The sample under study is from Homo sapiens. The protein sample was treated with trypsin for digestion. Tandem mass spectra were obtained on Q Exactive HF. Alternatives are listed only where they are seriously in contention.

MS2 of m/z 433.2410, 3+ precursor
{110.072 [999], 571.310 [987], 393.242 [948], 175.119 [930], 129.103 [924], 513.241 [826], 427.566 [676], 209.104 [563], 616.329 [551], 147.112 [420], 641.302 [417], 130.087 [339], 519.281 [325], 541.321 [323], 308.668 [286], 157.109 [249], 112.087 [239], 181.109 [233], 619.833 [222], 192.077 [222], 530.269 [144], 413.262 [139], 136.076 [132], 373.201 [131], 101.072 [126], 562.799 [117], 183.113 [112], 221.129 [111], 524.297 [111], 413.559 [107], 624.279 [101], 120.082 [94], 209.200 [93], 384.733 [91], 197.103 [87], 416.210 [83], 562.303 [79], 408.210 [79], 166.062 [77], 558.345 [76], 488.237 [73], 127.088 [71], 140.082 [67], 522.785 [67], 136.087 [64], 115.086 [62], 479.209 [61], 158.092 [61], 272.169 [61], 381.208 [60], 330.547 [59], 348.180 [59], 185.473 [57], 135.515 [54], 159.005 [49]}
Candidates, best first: {"RPSGDQVQVRR": 0.99}
Modifications: none
Formula: C52H92N22O17
Precursor error: +0.1 ppm
Intensity explained: 48%
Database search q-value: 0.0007
Taxon: Homo sapiens
Fragment assignments: y10^2 571.310, y6^2 393.242, y1 175.119, b5 513.241, precursor-17^3 427.566, b6 641.302, y4-17 541.321, y1-18 157.109, imm(R-17) 112.087, y3-17 413.262, imm(Q) 101.072, y10-17^2 562.799, b6-17 624.279, y6-17^2 384.733, b10^2 562.303, y4 558.345, y9^2 522.785, y1-17 158.092, y10^3 381.208